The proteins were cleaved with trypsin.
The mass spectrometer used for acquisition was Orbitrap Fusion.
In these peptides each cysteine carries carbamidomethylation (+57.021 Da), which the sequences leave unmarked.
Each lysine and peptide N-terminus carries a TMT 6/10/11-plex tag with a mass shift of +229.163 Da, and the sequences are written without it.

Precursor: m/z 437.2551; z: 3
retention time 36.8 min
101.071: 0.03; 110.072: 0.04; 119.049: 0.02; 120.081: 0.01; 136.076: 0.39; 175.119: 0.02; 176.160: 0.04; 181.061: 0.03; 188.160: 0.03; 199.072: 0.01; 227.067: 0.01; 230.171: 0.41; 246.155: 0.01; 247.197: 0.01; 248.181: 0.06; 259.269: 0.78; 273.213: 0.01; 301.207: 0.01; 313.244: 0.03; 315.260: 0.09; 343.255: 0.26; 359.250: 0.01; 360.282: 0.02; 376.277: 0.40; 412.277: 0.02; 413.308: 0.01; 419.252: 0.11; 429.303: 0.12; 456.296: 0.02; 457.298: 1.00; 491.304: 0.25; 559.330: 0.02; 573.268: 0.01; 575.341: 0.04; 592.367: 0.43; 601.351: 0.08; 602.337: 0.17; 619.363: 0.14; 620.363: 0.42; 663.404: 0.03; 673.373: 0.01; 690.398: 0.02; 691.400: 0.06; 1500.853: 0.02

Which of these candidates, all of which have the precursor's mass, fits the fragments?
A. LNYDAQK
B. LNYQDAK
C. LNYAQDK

The answer is C. For the b and y ions, the match counts are 5 for A, 5 for B and 9 for C.

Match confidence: 99%
Assigned peaks:
- 376.277: y1 +K
- 491.304: y2 +D
- 246.155: y2²⁺
- 619.363: y3 +Q
- 690.398: y4 +A
- 343.255: b1 +L
- 457.298: b2 +N
- 620.363: b3 +Y
- 691.400: b4 +A
- 359.250: y1-NH3
- 601.351: y3-H2O
- 602.337: y3-NH3
- 673.373: y4-NH3
- 315.260: a1
- 429.303: a2
- 592.367: a3
- 663.404: a4
- 101.071: imm Q
- 136.076: imm Y
- 230.171: tag ion